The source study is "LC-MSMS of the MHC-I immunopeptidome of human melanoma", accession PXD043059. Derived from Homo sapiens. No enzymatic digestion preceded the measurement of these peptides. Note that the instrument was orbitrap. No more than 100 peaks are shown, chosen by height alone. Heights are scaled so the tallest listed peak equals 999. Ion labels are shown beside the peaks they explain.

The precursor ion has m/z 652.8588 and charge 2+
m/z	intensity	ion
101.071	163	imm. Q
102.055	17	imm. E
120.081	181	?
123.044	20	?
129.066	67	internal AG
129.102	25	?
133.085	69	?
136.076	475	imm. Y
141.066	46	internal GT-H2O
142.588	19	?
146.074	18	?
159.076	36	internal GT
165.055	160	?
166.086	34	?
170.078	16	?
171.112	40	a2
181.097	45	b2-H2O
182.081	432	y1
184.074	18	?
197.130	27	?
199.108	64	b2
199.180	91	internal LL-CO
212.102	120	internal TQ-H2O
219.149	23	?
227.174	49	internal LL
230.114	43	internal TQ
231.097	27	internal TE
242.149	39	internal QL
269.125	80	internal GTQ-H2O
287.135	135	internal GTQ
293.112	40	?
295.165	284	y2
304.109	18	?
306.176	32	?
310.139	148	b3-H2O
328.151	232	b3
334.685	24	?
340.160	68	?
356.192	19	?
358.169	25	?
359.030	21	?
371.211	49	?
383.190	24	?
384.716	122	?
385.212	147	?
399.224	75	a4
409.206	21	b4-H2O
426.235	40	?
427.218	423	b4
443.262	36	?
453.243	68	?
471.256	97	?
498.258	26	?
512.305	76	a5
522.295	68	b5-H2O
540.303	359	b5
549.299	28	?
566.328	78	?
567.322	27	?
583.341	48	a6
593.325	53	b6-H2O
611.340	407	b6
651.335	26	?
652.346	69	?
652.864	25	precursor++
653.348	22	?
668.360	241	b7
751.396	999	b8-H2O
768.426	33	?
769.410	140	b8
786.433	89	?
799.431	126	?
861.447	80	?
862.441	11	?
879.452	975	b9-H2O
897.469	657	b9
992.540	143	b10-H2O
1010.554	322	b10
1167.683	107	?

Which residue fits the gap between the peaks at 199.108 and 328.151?
Spacing 129.043 -> glutamate (E), residue mass 129.043.

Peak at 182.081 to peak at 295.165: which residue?
The difference is 113.084, which corresponds to leucine or isoleucine (L/I), residue mass 113.084.

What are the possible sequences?
1. PTEVLAGTQLLY (confidence 99%)